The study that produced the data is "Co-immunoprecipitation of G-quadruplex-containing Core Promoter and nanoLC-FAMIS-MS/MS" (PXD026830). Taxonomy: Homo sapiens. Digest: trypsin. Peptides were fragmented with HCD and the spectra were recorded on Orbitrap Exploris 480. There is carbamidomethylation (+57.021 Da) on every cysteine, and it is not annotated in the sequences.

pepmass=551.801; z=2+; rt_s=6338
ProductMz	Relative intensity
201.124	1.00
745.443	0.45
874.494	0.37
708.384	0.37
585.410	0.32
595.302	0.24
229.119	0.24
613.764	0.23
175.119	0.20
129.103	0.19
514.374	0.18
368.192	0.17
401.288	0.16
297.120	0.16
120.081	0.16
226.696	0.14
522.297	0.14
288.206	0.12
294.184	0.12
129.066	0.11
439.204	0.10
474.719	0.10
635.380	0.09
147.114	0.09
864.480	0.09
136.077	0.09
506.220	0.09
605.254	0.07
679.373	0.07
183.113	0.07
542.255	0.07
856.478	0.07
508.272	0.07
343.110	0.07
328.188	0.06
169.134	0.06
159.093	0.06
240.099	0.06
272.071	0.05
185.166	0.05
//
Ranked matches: {"DLECALLLR": "99%"}
Formula: C47H83N13O15S; Theoretical neutral mass: 1101.5852 Da; Cleavages seen: 7 of 8; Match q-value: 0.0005; Source protein: Serine/threonine-protein kinase TAO2 (TAOK2, Q9UL54); Location: 674-682; Protein's organism: Homo sapiens; Neutral mass: 1101.587 Da
Ions assigned: y1 = 175.119, y2 = 288.206, y3 = 401.288, y4 = 514.374, y5 = 585.410, y6 = 745.443, y7 = 874.494, b2 = 229.119, y7-H2O = 856.478, a2 = 201.124